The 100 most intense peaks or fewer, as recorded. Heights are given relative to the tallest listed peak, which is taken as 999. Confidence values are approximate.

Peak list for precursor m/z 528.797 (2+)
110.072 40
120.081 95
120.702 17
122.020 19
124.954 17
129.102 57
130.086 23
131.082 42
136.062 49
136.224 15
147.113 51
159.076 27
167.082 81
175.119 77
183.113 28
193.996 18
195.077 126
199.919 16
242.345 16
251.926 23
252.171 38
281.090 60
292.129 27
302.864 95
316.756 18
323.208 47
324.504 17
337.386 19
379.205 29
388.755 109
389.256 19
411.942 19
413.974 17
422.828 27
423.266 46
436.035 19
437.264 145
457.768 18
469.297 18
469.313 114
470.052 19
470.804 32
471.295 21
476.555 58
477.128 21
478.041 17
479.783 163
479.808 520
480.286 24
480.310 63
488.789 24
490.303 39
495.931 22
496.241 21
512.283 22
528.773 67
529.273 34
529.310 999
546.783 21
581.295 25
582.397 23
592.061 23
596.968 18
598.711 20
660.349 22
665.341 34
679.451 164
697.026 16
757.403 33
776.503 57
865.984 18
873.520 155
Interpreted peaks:
- y1, 147.113
- y4, 469.313
- y5, 582.397
- y6, 679.451
- y7, 776.503
- y7++, 388.755
- b2, 281.090
- y1-H2O, 129.102
- y1-NH3, 130.086
- y8-H3PO4++, 423.266
- b2-H3PO4, 183.113
- b5-H3PO4, 490.303
- prec-H3PO4++, 479.808
- int PPK, 323.208
- y7++ isotope, 389.256
- prec-H3PO4++ isotope, 480.310
Sequences that fit:
* LS[+79.9663]PPLPPKK: 99%
Modifications: phosphorylation on S2
Formula: C47H82N11O14P
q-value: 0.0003
Organism: Homo sapiens
Residues the ladder does not order: L1-S2, P6-K8

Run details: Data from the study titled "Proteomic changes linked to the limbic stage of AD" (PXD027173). Origin (species): Homo sapiens. Experimental condition: material: brain tissue, entorhinal cortex; clinical group: Alzheimer's disease (Braak stage III-IV); extract: Fe(III)-IMAC phosphopeptide enrichment. The protein sample was treated with trypsin for digestion. The fragmentation method was HCD, and the measurements were made on Q Exactive HF.